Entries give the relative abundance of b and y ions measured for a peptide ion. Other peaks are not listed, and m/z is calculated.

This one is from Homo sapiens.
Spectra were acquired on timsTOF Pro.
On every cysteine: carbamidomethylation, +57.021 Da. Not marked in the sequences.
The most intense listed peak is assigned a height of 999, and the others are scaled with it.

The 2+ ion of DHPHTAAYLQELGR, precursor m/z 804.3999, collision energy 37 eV
m/z 588.253 ab 999 label b5
m/z 602.326 ab 944 label y5
m/z 878.473 ab 917 label y7
m/z 893.390 ab 818 label b8
m/z 487.205 ab 736 label b4
m/z 253.093 ab 718 label b2
m/z 1020.547 ab 463 label y9
m/z 1121.595 ab 445 label y10
m/z 949.510 ab 390 label y8
m/z 715.410 ab 218 label y6

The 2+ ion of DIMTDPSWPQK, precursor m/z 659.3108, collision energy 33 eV
m/z 1089.503 ab 999 label y9
m/z 645.336 ab 961 label y5
m/z 1171.509 ab 683 label b10
m/z 742.388 ab 639 label y6
m/z 857.415 ab 623 label y7
m/z 958.463 ab 608 label y8
m/z 360.159 ab 586 label b3
m/z 558.303 ab 571 label y4
m/z 372.224 ab 533 label y3
m/z 946.398 ab 451 label b8
m/z 461.206 ab 346 label b4

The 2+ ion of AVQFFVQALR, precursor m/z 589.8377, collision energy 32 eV
m/z 586.367 ab 999 label y5
m/z 880.504 ab 911 label y7
m/z 593.308 ab 691 label b5
m/z 733.436 ab 658 label y6
m/z 1008.562 ab 529 label y8
m/z 359.240 ab 444 label y3
m/z 288.203 ab 397 label y2
m/z 299.171 ab 389 label b3
m/z 487.299 ab 272 label y4
m/z 1004.556 ab 242 label b9

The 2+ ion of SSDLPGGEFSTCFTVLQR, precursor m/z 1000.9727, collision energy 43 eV
m/z 416.262 ab 999 label y3
m/z 1024.524 ab 782 label y8
m/z 290.098 ab 733 label b3
m/z 923.477 ab 633 label y7
m/z 1078.469 ab 624 label b11
m/z 743.321 ab 491 label b8
m/z 1258.625 ab 425 label y10
m/z 616.378 ab 408 label y5
m/z 1111.556 ab 383 label y9
m/z 1598.763 ab 316 label y14

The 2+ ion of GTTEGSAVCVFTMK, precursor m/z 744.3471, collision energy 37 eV
m/z 526.269 ab 999 label y4
m/z 278.153 ab 952 label y2
m/z 1099.527 ab 864 label y10
m/z 446.188 ab 695 label b5
m/z 379.201 ab 628 label y3
m/z 785.368 ab 580 label y6
m/z 1228.570 ab 526 label y11
m/z 703.326 ab 391 label b8
m/z 955.474 ab 277 label y8
m/z 1042.506 ab 243 label y9
m/z 884.437 ab 81 label y7

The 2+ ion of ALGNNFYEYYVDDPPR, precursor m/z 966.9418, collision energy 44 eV
m/z 369.224 ab 999 label y3
m/z 617.304 ab 640 label b6
m/z 599.278 ab 602 label y5
m/z 1577.691 ab 551 label y12
m/z 1153.516 ab 544 label y9
m/z 470.236 ab 525 label b5
m/z 1463.648 ab 487 label y11
m/z 698.347 ab 403 label y6
m/z 909.410 ab 384 label b8
m/z 1316.579 ab 384 label y10
m/z 861.410 ab 333 label y7
m/z 1024.473 ab 263 label y8
m/z 484.251 ab 186 label y4
m/z 1072.473 ab 154 label b9